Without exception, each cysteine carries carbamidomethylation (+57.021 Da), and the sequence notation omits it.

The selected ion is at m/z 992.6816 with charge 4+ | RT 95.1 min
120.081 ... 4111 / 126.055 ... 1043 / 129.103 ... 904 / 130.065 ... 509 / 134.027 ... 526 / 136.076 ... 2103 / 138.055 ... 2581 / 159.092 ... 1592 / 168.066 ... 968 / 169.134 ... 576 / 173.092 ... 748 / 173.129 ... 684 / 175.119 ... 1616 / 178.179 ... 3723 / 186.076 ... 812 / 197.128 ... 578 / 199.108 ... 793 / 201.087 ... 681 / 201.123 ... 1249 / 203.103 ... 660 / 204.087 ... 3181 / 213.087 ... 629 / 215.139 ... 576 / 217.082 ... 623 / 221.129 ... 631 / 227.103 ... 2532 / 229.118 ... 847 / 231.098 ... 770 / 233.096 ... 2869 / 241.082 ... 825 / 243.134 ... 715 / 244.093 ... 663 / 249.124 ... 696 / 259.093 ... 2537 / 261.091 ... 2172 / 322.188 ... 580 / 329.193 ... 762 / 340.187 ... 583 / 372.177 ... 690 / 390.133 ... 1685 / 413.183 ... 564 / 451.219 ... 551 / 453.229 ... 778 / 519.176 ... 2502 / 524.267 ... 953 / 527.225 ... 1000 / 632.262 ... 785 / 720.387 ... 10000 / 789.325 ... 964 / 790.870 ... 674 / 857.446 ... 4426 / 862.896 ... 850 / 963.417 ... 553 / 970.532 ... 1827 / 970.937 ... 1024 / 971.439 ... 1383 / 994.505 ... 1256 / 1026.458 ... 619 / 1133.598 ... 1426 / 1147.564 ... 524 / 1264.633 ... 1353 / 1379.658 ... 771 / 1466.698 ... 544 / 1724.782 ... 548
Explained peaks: no ion series assigned
Match: no peptide assigned
Precursor neutral mass: 3966.697 Da

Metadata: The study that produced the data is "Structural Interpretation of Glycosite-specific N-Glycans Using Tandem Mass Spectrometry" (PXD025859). The sample: organism: Mus musculus; material: brain; treatment: sialidase. Digestion of the proteins employed trypsin. Instrument: Orbitrap Fusion Lumos (fragmentation by HCD).